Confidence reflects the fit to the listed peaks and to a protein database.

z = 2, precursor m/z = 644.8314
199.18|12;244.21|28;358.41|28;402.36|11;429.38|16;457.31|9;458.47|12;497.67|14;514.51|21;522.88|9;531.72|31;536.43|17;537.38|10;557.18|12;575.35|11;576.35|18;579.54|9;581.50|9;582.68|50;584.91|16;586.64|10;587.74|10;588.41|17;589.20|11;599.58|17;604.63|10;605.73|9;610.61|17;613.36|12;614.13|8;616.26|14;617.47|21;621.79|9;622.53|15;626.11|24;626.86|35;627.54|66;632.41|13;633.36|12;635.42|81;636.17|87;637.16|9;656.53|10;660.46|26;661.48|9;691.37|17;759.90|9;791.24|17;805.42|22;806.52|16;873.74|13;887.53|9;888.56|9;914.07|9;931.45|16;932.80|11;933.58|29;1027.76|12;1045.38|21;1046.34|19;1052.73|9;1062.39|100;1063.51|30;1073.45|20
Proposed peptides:
- IIEQNDFANPK 99%
Chemical formula: C57H89N15O19; Theoretical neutral mass: 1287.6459 Da; Mass error: +1.8 ppm; Share of listed intensity explained: 37%; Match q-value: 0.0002; Neutral mass: 1287.648 Da
Marked peaks:
199.18	a2
244.21	y2
358.41	y3
429.38	y4
531.72	y9++
576.35	y5
588.41	y10++
636.17	p-H2O++
691.37	y6
805.42	y7
931.45	b8
933.58	y8
1045.38	b9
1062.39	y9
1063.51	y9 M+1

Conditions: The study's record names Bathymodiolus thermophilus and Bathymodiolus azoricus. Conditions of this sample: material: gill tissue. The protein sample was treated with trypsin for digestion. Low-resolution MS/MS; allow 0.5 m/z on fragment masses.